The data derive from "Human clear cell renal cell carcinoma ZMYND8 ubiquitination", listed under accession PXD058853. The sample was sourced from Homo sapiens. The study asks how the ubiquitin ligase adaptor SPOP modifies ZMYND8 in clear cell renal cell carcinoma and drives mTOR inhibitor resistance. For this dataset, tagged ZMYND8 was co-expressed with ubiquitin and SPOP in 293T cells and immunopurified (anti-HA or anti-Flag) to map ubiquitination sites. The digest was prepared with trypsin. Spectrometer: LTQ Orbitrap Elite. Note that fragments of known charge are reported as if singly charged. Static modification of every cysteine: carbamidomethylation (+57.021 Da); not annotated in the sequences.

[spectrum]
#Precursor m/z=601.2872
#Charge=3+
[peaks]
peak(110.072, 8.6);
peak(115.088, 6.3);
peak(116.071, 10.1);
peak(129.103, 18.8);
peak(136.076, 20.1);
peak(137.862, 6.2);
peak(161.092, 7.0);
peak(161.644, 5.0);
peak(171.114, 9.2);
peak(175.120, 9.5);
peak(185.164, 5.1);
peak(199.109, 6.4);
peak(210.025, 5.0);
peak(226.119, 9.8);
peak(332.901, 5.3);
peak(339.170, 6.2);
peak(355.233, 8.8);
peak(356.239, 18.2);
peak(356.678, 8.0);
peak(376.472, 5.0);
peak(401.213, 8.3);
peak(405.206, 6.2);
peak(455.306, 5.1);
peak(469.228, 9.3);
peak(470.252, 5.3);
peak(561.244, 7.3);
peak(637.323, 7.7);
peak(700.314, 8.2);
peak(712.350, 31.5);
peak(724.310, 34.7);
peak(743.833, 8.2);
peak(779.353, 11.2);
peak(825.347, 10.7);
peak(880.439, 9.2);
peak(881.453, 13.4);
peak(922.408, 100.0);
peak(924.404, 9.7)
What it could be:
- DKPLEEPAPTYCPER 0.99
Precursor mass error: +2.5 ppm
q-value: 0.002
Residues whose order the peaks leave open: D1-E6, P13-E14
Annotation:
| m/z | ion |
|---|---|
| 175.120 | y1 |
| 401.213 | y3 |
| 561.244 | y4 |
| 724.310 | y5 |
| 825.347 | y6 |
| 922.408 | y7 |
| 712.350 | b6 |
| 356.678 | b6^2 |
| 405.206 | b7^2 |
| 880.439 | b8 |
| 226.119 | b2-H2O |
| 171.114 | PT-CO internal |
| 199.109 | PT internal |
| 469.228 | PLEE internal |
| 637.323 | PLEEPA internal |
| 136.076 | imm(Y) |